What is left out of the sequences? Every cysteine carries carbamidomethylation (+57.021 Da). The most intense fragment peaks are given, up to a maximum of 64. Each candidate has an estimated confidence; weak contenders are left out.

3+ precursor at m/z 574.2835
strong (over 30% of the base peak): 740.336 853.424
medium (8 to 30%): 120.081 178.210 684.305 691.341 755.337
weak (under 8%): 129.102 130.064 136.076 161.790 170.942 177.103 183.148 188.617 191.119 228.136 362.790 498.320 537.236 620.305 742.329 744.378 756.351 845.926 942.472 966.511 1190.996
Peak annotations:
120.081 immonium F
129.102 y1-H2O
136.076 immonium Y
537.236 y4
620.305 y5-CH4SO
684.305 y5
691.341 y6-CH4SO
740.336 b6
755.337 y6
853.424 b7
966.511 b8
Ranking:
1. RFYASDLIAFDQM(+15.99)K (90%)
Mods: oxidation on M13
Precursor error: -0.2 ppm
Backbone bonds with an ion: 5 of 13
Protein match: Protein argonaute-2-like (LOC113497680, A0A7E5VYF7)
Protein positions: 317-330
Taxon: Trichoplusia ni
Order not shown by the fragments: R1-D6, D11-K14

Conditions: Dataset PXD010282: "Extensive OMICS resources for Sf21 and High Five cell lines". Species listed for the study: Spodoptera frugiperda and Trichoplusia ni. Peptides were produced with trypsin as the protease. Multiply charged fragments may be listed at their singly charged m/z, since the data were charge-deconvoluted.